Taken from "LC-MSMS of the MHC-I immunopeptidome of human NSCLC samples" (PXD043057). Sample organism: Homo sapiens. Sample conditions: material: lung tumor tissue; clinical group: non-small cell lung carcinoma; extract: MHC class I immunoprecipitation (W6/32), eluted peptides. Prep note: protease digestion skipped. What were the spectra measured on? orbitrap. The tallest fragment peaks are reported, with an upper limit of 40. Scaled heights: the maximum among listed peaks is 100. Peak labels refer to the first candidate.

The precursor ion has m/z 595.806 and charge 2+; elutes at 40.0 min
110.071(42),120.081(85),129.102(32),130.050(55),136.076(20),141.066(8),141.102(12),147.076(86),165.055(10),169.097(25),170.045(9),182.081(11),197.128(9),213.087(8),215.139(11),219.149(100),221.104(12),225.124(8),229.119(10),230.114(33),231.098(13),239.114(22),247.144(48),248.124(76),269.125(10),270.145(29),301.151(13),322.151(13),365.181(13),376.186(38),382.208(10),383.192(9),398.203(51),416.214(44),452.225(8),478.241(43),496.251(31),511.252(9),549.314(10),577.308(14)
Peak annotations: a(2) 219.15; y(1) 147.08; imm F 120.08; y(2) 248.12; y(1)-17 130.05; y(4)-18 398.20; b(2) 247.14; y(4) 416.21; b(3) 376.19; y(2)-18 230.11; int. PAT 270.15; int. PA 169.10; y(2)-17 231.10; y(3)-18 301.15; int. PA-28 141.10; int. VE 229.12
Leading candidate: FVELGTQPATQ (confidence 99%)
Modified residues: none | Matched intensity: 66% | Bond coverage: 5 of 10 | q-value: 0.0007 | Protein match: Apolipoprotein A-II (APOA2, P02652) | Position in protein: 90-100 | Protein's organism: Homo sapiens | Residues whose order the peaks leave open: F1-V2, L4-Q7, P8-A9